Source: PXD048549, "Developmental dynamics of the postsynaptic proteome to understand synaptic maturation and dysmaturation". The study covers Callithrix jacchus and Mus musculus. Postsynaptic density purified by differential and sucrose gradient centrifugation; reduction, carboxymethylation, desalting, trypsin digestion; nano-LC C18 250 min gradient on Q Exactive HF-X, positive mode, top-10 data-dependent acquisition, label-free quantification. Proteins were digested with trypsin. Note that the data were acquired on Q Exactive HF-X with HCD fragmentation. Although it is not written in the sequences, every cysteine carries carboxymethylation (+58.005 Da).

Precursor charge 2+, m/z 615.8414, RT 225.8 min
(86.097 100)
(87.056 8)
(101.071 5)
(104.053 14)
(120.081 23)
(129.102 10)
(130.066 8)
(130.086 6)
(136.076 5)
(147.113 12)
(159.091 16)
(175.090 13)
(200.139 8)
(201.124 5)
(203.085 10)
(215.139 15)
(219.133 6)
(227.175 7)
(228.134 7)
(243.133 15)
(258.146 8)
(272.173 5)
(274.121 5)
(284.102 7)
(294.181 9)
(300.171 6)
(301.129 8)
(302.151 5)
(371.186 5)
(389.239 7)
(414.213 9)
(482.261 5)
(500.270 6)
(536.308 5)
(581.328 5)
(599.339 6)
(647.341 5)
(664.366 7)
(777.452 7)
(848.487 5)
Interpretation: ELVTGVLWNLS
Match confidence: 80%
Measured neutral mass: 1229.668 Da
Fragment assignments: 86.097 [imm(L/I)], 87.056 [imm(N)], 159.091 [imm(W)], 200.139 [internal NL-28], 201.124 [y2-18], 215.139 [a2], 219.133 [y2], 228.134 [internal NL], 243.133 [b2], 258.146 [internal VTG], 272.173 [internal LW-28], 300.171 [internal LW], 301.129 [internal WN], 414.213 [internal LWN], 482.261 [b5-18], 500.270 [b5], 581.328 [b6-18], 599.339 [b6]